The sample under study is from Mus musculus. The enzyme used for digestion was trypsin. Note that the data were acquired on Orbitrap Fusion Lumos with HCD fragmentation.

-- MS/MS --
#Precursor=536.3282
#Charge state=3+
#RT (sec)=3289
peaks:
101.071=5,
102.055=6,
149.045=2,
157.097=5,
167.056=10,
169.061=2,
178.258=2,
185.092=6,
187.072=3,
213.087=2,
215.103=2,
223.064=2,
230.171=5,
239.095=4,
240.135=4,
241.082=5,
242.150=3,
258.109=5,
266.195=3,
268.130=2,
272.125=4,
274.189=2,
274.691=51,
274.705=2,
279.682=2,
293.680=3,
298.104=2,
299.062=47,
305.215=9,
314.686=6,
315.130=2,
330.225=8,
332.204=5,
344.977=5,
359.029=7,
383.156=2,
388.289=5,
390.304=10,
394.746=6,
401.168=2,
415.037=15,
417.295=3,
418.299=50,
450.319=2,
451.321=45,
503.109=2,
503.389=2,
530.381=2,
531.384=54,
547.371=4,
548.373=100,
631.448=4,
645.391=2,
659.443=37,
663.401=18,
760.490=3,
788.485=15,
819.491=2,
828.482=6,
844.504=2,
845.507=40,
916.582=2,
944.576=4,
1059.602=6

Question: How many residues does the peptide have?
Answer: A total of 9 residues.

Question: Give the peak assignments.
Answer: y2 548.373 | b2 531.384 | y2^2+ 274.691 | b1 418.299 | y1 451.321 | b5 845.507 | b3 659.443 | y3 663.401 | b4 788.485 | a1 390.304 | whole tag 305.215 | b5-17 828.482 | b7 1059.602 | Imm-E 102.055 | internal-DP-28 185.092 | internal-GV 157.097 | Imm-Q 101.071 | y3^2+ 332.204 | internal-QE 258.109 | a3 631.448 | b6 944.576 | internal-GVD 272.125 | internal-LQ 242.150 | a4 760.490 | internal-EG 187.072 | y3-18 645.391 | a6 916.582 | internal-DP 213.087 | internal-EGVD 401.168 | internal-VD 215.103 | internal-QEG 315.130 | a2 503.389 | internal-EG-18 169.061 | y5 819.491

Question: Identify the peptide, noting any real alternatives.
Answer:
  [TMTpro]-ILQEGVDPK[TMTpro] [very high, 99%]

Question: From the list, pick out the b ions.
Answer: b1, b2, b3, b4, b5, b6 and b7.

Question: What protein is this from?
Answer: Trifunctional enzyme subunit alpha, mitochondrial (Hadha, Q8BMS1), residues 561 to 569.

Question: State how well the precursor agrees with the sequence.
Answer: Compared with the calculated m/z (536.3268), the error amounts to +2.5 ppm.

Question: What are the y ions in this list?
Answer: y1, y2, y3 and y5.